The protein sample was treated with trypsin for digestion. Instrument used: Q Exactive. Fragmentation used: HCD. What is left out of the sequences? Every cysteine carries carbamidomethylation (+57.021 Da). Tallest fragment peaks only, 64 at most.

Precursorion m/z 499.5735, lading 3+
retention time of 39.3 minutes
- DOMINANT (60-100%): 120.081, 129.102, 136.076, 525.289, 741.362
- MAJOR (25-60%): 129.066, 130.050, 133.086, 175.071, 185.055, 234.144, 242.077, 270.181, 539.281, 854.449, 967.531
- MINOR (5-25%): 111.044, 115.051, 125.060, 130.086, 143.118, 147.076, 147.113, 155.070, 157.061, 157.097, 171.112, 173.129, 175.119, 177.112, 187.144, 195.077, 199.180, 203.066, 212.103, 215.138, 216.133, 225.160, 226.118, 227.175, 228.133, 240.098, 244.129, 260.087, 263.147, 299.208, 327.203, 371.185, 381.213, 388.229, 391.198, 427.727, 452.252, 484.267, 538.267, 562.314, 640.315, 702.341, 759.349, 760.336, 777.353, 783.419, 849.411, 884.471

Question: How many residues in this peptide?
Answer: It has 12 residues.

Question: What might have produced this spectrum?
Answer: EQFDKFYSAFSK
Reliability: 0.99
Other possibilities: none found

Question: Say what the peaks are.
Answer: 147.113 y1 | 234.144 y2 | 381.213 y3 | 452.252 y4 | 539.281 y5 | 702.341 y6 | 849.411 y7 | 129.102 y1-H2O | 130.086 y1-NH3 | 216.133 y2-H2O | 240.098 b2-H2O | 777.353 b6-H2O | 391.198 FDK internal | 538.267 FDKF internal | 120.081 F immonium | 136.076 Y immonium

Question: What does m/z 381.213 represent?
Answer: m/z 381.213, ion y3, the last 3 residues (FSK), charge 1+.

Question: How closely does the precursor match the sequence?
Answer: With a calculated m/z of 499.5734, the error comes to +0.2 ppm.

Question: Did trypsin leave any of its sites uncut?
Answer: Yes: after K5 (1 in all).

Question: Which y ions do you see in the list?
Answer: y1, y2, y3, y4, y5, y6 and y7.